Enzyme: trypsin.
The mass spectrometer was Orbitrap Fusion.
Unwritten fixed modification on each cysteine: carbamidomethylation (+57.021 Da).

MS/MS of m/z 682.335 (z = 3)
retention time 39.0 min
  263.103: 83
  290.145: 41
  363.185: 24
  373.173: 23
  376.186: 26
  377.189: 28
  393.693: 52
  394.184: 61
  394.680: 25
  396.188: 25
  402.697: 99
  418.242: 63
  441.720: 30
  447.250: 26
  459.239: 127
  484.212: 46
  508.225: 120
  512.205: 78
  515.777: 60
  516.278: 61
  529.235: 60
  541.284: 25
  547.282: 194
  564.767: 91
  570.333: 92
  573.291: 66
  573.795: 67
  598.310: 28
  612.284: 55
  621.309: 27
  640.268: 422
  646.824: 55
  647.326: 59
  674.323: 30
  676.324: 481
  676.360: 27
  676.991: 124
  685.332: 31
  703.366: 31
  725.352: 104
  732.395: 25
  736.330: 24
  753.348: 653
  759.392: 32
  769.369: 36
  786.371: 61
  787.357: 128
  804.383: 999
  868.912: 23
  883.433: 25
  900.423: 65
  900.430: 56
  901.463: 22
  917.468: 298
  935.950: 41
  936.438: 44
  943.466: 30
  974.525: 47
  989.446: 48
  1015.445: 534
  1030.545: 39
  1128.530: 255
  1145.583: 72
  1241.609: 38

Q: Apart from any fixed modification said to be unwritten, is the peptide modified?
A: Yes, this peptide carries cyclisation to pyroglutamate on the N-terminus.

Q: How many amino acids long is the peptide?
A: A total of 16 residues.

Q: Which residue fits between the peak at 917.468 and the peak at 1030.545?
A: Between the peaks lies a gap of 113.077, matching leucine or isoleucine (L/I), for which the residue mass is 113.084.

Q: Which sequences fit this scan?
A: (pyro)-QRDEQIFDLIQEEKDR
Estimated probability: 99%

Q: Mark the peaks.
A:
* 263.103 = internal FD
* 290.145 = y2
* 373.173 = internal EKD
* 376.186 = internal IFD
* 393.693 = y6-H2O++
* 394.184 = y6-NH3++
* 402.697 = y6++
* 418.242 = y3
* 459.239 = y7++
* 484.212 = a4
* 508.225 = b8++
* 512.205 = b4
* 515.777 = y8++
* 516.278 = y8++ isotope
* 529.235 = internal RDEQ
* 547.282 = y4
* 564.767 = b9++
* 573.291 = y9++
* 573.795 = y9++ isotope
* 621.309 = b10++
* 640.268 = b5
* 646.824 = y10++
* 647.326 = y10++ isotope
* 676.324 = y5
* 685.332 = b11++
* 703.366 = y11++
* 725.352 = a6
* 736.330 = b6-NH3
* 753.348 = b6
* 786.371 = y6-H2O
* 787.357 = y6-NH3
* 804.383 = y6
* 900.423 = b7
* 900.430 = y7-NH3
* 917.468 = y7
* 935.950 = b15++
* 1015.445 = b8
* 1030.545 = y8
* 1128.530 = b9
* 1145.583 = y9
* 1241.609 = b10